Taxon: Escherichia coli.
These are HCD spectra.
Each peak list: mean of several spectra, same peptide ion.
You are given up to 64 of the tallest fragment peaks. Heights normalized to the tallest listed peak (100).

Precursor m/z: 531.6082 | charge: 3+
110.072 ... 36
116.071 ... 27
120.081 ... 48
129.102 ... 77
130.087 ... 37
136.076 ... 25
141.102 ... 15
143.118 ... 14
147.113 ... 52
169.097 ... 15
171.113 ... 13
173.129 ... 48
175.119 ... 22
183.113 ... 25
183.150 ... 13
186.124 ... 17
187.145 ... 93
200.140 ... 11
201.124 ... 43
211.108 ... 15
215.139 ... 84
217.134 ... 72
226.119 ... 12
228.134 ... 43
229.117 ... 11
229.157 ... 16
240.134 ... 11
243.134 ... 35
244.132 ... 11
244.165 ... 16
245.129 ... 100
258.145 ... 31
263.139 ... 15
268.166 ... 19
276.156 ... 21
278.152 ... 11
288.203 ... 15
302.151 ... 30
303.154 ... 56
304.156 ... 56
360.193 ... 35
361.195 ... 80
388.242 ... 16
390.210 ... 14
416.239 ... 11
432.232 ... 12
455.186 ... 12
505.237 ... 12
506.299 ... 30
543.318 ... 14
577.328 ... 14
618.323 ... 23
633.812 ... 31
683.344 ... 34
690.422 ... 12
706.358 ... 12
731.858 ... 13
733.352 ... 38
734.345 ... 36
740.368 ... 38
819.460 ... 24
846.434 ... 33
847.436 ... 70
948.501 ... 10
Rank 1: INVFDRSMSPAVEK
Estimated probability: 0.90
Mods: none
Formula: C69H113N19O22S
Theoretical neutral mass: 1591.8028 Da
Intensity explained: 25%
Cleavages seen: 6 of 13
Explained peaks:
120.081 imm(F)
129.102 y1-H2O
130.087 y1-NH3
147.113 y1
200.140 a2
211.108 b2-NH3
228.134 b2
258.145 y2-H2O
268.166 internal-PAV
276.156 y2
543.318 y5
633.812 y11++
683.344 y12++
731.858 y13-NH3++
740.368 y13++